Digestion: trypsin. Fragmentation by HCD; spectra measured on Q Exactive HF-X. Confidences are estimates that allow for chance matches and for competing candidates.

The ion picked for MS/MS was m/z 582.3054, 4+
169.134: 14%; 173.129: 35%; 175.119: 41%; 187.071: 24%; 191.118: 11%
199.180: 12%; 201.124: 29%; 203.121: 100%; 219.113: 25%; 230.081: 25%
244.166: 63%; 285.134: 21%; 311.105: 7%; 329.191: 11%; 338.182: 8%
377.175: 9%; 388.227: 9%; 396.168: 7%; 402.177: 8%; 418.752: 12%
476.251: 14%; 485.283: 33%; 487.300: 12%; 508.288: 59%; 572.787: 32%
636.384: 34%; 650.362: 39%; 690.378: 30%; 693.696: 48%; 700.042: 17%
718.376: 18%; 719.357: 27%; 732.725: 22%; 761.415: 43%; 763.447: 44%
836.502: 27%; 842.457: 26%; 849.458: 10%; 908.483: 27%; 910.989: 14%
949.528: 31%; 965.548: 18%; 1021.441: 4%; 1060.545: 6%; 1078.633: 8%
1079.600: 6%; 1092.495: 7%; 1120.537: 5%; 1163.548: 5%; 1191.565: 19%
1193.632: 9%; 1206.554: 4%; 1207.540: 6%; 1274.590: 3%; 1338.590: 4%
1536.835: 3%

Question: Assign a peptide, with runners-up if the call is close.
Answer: MVQFHFTNKDLESLKGLYR - 0.99

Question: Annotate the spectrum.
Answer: 175.119 y1, 203.121 a2, 338.182 y2, 418.752 y7^2, 508.288 y4, 636.384 y5, 836.502 y7, 842.457 y14^2, 910.989 y15^2, 965.548 y8, 1078.633 y9, 1536.835 y13
Likely co-fragmented peptide: DAAFATLVSDR, 2+, precursor 583.30. Ions: 187.071 b2, 377.175 y3, 476.251 y4, 690.378 y6, 761.415 y7, 908.483 y8